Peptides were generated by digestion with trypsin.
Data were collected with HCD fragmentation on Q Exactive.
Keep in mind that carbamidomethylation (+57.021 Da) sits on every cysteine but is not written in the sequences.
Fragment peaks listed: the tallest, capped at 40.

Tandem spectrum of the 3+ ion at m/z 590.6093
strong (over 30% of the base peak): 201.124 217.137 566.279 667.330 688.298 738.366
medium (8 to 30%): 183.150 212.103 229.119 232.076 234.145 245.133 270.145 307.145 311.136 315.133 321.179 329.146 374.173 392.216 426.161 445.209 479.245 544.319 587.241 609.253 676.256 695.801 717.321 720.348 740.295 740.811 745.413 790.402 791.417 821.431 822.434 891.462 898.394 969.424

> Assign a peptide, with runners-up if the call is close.
MLEAQDLACATSSASSK
Reliability: 0.99

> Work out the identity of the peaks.
234.145 y_2 +SK, 321.179 y_3 +S, 392.216 y_4 +A, 479.245 y_5 +S, 566.279 y_6 +S, 667.330 y_7 +T, 738.366 y_8 +A, 898.394 y_9 +C, 969.424 y_10 +A, 245.133 b_2 +ML, 374.173 b_3 +E, 445.209 b_4 +A, 688.298 b_6 +QD, 720.348 y_8-H2O, 217.137 a_2, 201.124 int DL-CO, 229.119 int DL, 232.076 int AC, 311.136 int EAQ-H2O, 315.133 int AQD, 329.146 int EAQ